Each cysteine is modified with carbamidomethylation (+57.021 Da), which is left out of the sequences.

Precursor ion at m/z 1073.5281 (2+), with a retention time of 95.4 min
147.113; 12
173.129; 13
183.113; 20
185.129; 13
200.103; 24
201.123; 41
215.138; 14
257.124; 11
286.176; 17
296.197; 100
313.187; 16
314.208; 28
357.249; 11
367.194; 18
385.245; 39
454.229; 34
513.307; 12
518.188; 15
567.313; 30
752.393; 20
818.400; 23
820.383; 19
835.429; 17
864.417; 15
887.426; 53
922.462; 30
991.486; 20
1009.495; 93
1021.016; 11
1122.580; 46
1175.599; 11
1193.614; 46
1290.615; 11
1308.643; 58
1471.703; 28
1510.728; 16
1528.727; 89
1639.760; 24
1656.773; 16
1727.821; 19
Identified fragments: nothing assigned
Possible peptides: unknown
Measured neutral mass: 2145.042 Da

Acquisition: Sampled organism(s): Mus musculus. Experimental condition: genotype: wild type; material: heart; extract: integral membrane fraction (carbonate-extracted); time: adult. Protein cleavage by trypsin.